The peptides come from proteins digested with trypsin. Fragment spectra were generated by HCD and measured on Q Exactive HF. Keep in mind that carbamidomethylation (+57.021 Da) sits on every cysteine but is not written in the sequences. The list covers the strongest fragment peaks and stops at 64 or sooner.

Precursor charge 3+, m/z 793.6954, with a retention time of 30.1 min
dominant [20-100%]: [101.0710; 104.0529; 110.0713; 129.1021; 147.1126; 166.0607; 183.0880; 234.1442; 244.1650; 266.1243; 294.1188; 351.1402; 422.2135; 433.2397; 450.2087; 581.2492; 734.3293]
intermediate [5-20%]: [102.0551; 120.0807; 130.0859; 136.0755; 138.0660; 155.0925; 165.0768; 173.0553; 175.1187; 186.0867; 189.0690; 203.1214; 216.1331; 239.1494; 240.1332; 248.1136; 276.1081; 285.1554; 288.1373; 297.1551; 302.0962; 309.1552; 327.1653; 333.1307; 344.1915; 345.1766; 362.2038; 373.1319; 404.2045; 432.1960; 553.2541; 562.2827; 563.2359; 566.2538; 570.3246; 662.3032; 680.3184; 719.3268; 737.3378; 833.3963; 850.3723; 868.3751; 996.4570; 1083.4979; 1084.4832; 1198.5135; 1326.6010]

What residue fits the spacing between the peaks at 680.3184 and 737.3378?
The gap is 57.0194, which matches glycine (G), residue mass 57.0215.

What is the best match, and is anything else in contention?
1. (fo)-HQGVMVGMGQKDSYVGDEAQSK (very likely)

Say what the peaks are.
y1-H2O at 129.1021; imm(H) at 110.0713; b1 at 166.0607; b3 at 351.1402; b4 at 450.2087; y2 at 234.1442; b2 at 294.1188; imm(Q) at 101.0710; y7 at 734.3293; a2 at 266.1243; a4 at 422.2135; b5 at 581.2492; y4 at 433.2397; y1 at 147.1126; imm(M) at 104.0529; b7 at 737.3378; y3-NH3 at 345.1766; y5 at 562.2827; imm(Y) at 136.0755; y11 at 1198.5135; a1 at 138.0660; y8 at 833.3963; y3 at 362.2038; y1-NH3 at 130.0859; b6 at 680.3184; int. GVM at 288.1373; b2-H2O at 276.1081; y10 at 1083.4979; y3-H2O at 344.1915; b3-H2O at 333.1307; y2-H2O at 216.1331; int. QG at 186.0867; int. GDEA at 373.1319; int. GM at 189.0690; int. QGV at 285.1554; b4-H2O at 432.1960; int. GDE at 302.0962; y9 at 996.4570; b6-H2O at 662.3032; b7-H2O at 719.3268; y16++ at 850.3723; imm(E) at 102.0551; a5 at 553.2541; int. GD at 173.0553; b8 at 868.3751; b5-H2O at 563.2359; y12 at 1326.6010

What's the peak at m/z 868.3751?
The peak at m/z 868.3751 belongs to b8, i.e. the first 8 residues (HQGVMVGM), charge 1+.

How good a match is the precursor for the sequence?
From the calculated m/z, 793.6950, an error of +0.5 ppm follows.